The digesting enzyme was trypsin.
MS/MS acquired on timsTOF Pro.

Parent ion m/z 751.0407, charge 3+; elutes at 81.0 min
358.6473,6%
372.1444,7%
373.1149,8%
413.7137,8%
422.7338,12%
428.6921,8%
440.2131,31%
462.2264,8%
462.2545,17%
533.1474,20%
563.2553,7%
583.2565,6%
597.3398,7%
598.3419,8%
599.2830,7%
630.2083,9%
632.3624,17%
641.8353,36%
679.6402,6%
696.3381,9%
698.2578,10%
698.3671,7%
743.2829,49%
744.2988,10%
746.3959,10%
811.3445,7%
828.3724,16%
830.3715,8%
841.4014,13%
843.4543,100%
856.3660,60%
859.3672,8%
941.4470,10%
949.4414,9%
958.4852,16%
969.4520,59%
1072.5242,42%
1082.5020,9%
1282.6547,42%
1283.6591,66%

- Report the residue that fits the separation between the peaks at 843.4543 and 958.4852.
  Difference 115.0309, in line with aspartate (D) (residue mass 115.0269).

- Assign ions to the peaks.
  462.2545 = y4, 632.3624 = y6 +GL, 746.3959 = y7 +N, 843.4543 = y8 +P, 958.4852 = y9 +D, 1072.5242 = y10 +N, 1282.6547 = y12 +PL, 641.8353 = y12++, 698.3671 = y13++ +L, 373.1149 = b3 +C[Carbamidomethyl]PD, 533.1474 = b4 +C[Carbamidomethyl], 630.2083 = b5 +P, 743.2829 = b6 +I, 856.3660 = b7 +L, 969.4520 = b8 +L, 413.7137 = y8-NH3++, 941.4470 = y9-NH3, 828.3724 = a7, 440.2131 = internal-PLND, 583.2565 = internal-PDC[Carbamidomethyl]PI, 696.3381 = internal-PDC[Carbamidomethyl]PIL

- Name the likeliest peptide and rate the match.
  C[Carbamidomethyl]PDC[Carbamidomethyl]PILLPLNDPNGLESVK
Posterior probability: 99%

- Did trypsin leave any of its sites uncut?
  No site was missed.

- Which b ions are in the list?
  b3, b4, b5, b6, b7 and b8.